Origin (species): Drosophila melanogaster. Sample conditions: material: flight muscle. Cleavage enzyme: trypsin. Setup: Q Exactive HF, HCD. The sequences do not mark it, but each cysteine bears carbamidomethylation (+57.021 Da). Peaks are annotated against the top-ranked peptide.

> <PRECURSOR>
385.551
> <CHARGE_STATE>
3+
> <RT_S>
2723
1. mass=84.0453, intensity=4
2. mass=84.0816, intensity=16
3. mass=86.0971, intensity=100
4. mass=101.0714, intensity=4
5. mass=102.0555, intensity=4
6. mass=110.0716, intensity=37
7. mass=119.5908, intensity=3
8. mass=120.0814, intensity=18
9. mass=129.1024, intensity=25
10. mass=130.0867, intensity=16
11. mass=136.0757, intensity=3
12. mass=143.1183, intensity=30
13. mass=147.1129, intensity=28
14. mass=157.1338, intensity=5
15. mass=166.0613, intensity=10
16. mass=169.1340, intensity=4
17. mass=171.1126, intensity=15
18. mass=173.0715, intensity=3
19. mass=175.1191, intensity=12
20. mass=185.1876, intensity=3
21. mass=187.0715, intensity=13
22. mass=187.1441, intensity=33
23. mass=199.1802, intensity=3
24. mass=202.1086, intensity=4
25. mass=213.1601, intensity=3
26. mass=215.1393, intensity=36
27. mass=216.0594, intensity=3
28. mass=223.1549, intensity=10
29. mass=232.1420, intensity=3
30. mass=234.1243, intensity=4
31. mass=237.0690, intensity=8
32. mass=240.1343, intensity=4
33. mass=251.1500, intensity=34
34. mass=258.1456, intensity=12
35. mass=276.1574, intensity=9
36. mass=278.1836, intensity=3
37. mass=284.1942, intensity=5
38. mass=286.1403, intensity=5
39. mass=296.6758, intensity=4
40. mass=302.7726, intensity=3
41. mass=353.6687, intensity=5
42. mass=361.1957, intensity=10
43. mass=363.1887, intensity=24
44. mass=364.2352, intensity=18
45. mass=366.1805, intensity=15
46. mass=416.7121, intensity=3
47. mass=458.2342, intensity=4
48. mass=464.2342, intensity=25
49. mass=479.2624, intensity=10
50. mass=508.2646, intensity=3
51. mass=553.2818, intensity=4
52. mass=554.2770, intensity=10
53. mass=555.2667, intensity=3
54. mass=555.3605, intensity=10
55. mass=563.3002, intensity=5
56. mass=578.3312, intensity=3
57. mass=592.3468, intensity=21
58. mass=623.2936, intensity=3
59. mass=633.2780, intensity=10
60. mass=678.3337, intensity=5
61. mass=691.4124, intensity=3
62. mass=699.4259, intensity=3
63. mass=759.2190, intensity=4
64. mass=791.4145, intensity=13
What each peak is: {"84.0453": "immonium E-H2O", "84.0816": "immonium K-NH3", "86.0971": "immonium L/I", "102.0555": "immonium E", "110.0716": "immonium H", "129.1024": "y1-H2O", "130.0867": "y1-NH3", "147.1129": "y1", "199.1802": "a2", "223.1549": "internal LH-CO", "251.1500": "internal LH", "258.1456": "y2-H2O", "276.1574": "y2", "296.6758": "b5(2+)", "363.1887": "y3", "364.2352": "b3", "366.1805": "internal HLD", "464.2342": "y4", "479.2624": "internal LHLD", "563.3002": "y5", "592.3468": "b5", "678.3337": "y6", "691.4124": "b6", "791.4145": "y7"}
Candidate: LLHLDVTSEK
Estimated confidence: 98%
Modified residues: none
Chemical formula: C51H87N13O17
Calculated mass: 1153.6343 Da
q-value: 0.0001
Source protein: GH26015p (Dmel\CG8888, Q7K3N4)
Position in protein: 149-158
Measured neutral mass: 1153.631 Da
Stretches of unproven order: L1-H3